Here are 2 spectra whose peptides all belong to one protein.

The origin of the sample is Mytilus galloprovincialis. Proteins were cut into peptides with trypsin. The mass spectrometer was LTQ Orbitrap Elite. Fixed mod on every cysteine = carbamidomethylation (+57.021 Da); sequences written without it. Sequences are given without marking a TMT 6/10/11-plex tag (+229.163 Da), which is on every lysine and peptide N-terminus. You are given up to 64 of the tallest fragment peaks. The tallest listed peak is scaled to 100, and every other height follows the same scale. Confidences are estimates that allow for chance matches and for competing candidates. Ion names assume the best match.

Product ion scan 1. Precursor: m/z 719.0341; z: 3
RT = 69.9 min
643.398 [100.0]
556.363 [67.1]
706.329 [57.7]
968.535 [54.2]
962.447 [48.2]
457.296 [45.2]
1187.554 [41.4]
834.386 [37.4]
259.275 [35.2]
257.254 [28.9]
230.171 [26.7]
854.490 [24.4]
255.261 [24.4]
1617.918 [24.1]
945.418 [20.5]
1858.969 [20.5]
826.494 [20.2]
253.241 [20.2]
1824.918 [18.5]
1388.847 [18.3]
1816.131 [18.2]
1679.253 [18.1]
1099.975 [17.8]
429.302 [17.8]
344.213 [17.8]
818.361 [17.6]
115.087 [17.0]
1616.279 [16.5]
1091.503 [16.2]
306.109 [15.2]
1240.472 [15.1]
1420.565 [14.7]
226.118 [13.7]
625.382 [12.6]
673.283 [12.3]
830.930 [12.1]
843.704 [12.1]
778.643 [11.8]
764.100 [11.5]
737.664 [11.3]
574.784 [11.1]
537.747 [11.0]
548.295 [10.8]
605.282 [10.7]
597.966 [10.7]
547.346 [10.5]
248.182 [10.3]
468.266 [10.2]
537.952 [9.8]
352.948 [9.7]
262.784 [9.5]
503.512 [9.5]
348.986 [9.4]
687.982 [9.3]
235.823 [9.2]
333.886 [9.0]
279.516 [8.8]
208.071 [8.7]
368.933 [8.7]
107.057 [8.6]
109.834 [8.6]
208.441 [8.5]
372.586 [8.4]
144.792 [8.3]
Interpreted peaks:
ion	m/z
y5	605.28
y6	706.33
y7	834.39
y8	962.45
y10	1187.55
b1	344.21
b2	457.30
b3	556.36
b4	643.40
b6	854.49
b7	968.54
y8-NH3	945.42
b4-H2O	625.38
a2	429.30
a6	826.49
internal PQ	226.12
cleaved tag	230.17
Putative peptide: NLVSPNNPQQQTAACQR (confidence 99%)

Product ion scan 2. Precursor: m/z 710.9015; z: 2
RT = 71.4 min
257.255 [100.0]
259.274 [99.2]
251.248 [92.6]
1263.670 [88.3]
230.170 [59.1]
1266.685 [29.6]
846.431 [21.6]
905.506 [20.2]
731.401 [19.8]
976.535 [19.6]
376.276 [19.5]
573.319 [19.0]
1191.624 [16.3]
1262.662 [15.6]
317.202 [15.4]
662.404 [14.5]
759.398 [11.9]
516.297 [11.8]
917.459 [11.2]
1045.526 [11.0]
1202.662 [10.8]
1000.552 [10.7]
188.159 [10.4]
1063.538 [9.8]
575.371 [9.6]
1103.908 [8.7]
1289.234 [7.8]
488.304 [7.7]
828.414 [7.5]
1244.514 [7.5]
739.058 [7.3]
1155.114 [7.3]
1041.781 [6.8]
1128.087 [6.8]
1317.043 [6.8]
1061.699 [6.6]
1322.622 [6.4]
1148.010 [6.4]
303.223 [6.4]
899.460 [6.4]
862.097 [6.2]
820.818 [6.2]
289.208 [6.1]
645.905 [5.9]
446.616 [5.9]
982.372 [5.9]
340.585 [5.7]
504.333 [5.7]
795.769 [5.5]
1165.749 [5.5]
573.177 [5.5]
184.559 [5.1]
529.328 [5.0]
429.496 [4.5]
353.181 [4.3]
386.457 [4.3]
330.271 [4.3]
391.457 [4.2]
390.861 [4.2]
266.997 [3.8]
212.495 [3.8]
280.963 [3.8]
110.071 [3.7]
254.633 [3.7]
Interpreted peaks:
ion	m/z
y1	376.28
y2	504.33
y3	575.37
y4	662.40
y6	905.51
y7	976.54
b1	317.20
b3	516.30
b4	573.32
b5	759.40
b6	846.43
b7	917.46
b8	1045.53
b6-H2O	828.41
b7-H2O	899.46
a1	289.21
a3	488.30
a5	731.40
cleaved tag	230.17
Putative peptide: SQAGWSAQK (confidence 99%)

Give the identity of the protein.
General vesicular transport factor p115 (MGAL_10B080518, A0A8B6BYG9).

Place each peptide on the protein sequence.
SQAGWSAQK (272-280), NLVSPNNPQQQTAACQR (293-309).

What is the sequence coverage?
Covered residues: 26/947 (3%).